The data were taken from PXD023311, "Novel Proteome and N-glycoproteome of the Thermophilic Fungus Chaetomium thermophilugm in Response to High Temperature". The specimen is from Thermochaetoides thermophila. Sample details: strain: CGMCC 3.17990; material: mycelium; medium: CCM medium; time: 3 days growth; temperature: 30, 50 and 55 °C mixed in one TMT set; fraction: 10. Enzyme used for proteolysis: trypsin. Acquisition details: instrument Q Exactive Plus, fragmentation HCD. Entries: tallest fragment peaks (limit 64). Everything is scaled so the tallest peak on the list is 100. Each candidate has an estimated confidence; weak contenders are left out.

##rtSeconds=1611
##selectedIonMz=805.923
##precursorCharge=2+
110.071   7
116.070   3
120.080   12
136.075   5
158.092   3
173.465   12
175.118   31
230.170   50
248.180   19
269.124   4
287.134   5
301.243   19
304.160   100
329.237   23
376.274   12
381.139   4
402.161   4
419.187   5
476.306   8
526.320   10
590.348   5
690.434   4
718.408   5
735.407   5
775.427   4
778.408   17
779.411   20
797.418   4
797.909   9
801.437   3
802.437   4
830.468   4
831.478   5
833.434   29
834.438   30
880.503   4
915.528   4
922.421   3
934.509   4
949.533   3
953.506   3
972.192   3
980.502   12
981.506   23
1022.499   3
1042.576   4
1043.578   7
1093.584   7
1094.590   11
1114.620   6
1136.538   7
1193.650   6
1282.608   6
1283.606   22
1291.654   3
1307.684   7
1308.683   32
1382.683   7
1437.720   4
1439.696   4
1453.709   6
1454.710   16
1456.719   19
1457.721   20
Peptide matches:
1. (+229.16)-VFNQDFIVDER, 99%
Modified residues: a TMT 6/10/11-plex tag on the N-terminus | Monoisotopic mass: 1609.8303 Da | Share of listed intensity explained: 51% | Bonds covered: 10 of 10 | Protein: Mitogen-activated protein kinase (CTHT_0063880, G0SEI6) | Protein positions: 12-22
Labelled peaks:
  120.080 imm(F)
  158.092 y1-NH3
  175.118 y1
  230.170 cleaved tag
  287.134 y2-NH3
  301.243 a1
  304.160 y2
  329.237 b1
  402.161 y3-NH3
  419.187 y3
  476.306 b2
  590.348 b3
  718.408 b4
  778.408 y6
  833.434 b5
  834.438 b5 isotope
  980.502 b6
  1093.584 b7
  1282.608 y10
  1307.684 b9